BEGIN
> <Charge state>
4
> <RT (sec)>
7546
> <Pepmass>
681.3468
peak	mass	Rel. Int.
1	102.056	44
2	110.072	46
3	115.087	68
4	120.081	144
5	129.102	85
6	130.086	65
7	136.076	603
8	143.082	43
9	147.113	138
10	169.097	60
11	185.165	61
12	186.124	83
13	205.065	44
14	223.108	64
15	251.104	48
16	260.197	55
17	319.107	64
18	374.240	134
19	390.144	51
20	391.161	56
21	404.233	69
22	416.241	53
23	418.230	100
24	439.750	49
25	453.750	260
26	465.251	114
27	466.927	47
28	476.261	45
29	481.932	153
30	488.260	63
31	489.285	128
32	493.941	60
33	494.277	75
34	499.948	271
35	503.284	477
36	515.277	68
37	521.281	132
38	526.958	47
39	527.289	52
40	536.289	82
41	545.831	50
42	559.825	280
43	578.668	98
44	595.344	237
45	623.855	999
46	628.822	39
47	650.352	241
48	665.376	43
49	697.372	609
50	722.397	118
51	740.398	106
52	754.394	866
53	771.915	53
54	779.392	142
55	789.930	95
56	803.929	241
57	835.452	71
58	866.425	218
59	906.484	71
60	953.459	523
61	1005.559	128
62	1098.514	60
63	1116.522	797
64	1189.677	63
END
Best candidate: AATQLRGHAVLAGM(ox)NVYSSEFENIK (confidence 0.99)
Modifications: oxidation on M14
Elemental formula: C118H188N34O38S
Calculated mass: 2721.3544 Da
Mass error: +1.3 ppm
Matched intensity: 81%
Cleavages seen: 18 of 24
Protein: Protein disulfide-isomerase A5 (PDIA5, Q14554)
Taxon: Homo sapiens
Observed mass: 2721.358 Da
Residues the ladder does not order: T3-H8
Marked peaks:
147.113	y1
260.197	y2
374.240	y3
503.284	y4
650.352	y5
779.392	y6
866.425	y7
953.459	y8
1116.522	y9
143.082	b2
835.452	b8
418.230	b8^2
906.484	b9
453.750	b9^2
1005.559	b10
559.825	b11^2
1189.677	b12
595.344	b12^2
623.855	b13^2
416.241	b13^3
697.372	b14^2
465.251	b14^3
754.394	b15^2
803.929	b16^2
536.289	b16^3
129.102	y1-18
130.086	y1-17
1098.514	y9-18
494.277	b10-18^2
115.087	a2
205.065	internal GM(ox)
223.108	internal YS-28
251.104	internal YS
319.107	internal GM(ox)N
390.144	internal AGM(ox)N
391.161	internal FEN
102.056	imm E
110.072	imm H
120.081	imm F
136.076	imm Y

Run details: Species: Homo sapiens. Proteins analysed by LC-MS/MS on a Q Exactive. Conditions of this sample: method: Q Exactive, LC-MS/MS. Enzyme: trypsin. Fragmentation | HCD.